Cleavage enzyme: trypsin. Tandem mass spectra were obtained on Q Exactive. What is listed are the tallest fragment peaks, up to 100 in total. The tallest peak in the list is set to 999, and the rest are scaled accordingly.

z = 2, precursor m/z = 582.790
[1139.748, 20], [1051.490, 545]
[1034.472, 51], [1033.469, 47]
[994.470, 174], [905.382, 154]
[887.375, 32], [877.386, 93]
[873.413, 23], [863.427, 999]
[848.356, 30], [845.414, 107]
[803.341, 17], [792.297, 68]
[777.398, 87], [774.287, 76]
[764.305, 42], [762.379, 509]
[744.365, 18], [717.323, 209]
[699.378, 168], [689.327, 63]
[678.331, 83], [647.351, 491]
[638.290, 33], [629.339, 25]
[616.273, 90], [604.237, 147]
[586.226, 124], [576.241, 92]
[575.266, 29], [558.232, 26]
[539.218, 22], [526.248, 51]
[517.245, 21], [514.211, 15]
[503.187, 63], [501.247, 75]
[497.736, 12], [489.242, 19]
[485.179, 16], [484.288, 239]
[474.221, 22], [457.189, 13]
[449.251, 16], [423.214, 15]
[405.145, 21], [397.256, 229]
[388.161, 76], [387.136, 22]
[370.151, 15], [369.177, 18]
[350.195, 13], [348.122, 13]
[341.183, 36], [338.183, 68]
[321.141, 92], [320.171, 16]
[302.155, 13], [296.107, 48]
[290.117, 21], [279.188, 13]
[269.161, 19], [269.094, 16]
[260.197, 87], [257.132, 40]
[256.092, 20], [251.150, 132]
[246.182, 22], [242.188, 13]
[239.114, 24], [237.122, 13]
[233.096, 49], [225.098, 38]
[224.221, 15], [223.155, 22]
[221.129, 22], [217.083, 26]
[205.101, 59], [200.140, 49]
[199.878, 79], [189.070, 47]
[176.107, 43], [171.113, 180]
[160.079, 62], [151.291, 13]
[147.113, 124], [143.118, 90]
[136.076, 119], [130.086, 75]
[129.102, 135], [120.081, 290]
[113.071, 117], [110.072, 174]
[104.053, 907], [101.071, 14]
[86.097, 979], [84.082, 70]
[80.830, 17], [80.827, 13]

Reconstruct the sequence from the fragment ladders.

At charge 2+, a precursor m/z of 582.790 gives a neutral mass of 1163.565 Da.

Reading from the C-terminal end, the y series starts at water plus a proton (19.018):
y1 147.113: +128.095 = K
y2 260.197: +113.084 = L/I
y3 397.256: +137.059 = H
y4 484.288: +87.032 = S
y5 647.351: +163.063 = Y
y6 762.379: +115.028 = D
y7 863.427: +101.048 = T
y8 994.470: +131.043 = M
y9 1051.490: +57.020 = G
The gap from the last y ion to the whole peptide (MH+) is 113.08, which corresponds to L/I

b ions, from the N-terminus, starting at a proton (1.007):
b2 171.113: +170.106 = a gap that fits A + V, or G + L/I (order open)
b3 302.155: +131.042 = M
b 905.382: +603.227 = residues left unassigned
Spacing between the final b ion and MH+ minus water: 241.18 = a gap that fits K + L/I (order open)

Matched to LGMTDYSHLK, 1163.564 Da calc. Note that the steps do not separate L from I.

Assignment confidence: very strong, 99%
Ion assignments:
863.427,y7
86.097,immonium L/I
104.053,immonium M
1051.490,y9
762.379,y6
647.351,y5
484.288,y4
397.256,y3
171.113,b2
110.072,immonium H
994.470,y8
905.382,b8
129.102,y1-18
251.150,internal HL
147.113,y1
136.076,immonium Y
845.414,y7-18
877.386,a8
143.118,a2
260.197,y2
388.161,internal YSH
130.086,y1-17
501.247,internal YSHL
84.082,immonium K-17
338.183,internal SHL
503.187,internal DYSH
205.101,internal MT-28
1034.472,y9-17
526.248,y9^2+
233.096,internal MT
189.070,internal GM
1033.469,y9-18
225.098,internal SH
887.375,b8-18
217.083,internal TD
629.339,y5-18
223.155,internal HL-28
290.117,internal GMT
405.145,internal GMTD
517.245,y9-18^2+
744.365,y6-18
320.171,internal SHL-18
370.151,internal YSH-18
423.214,y7-18^2+
302.155,b3
348.122,internal MTD
242.188,y2-18
497.736,y8^2+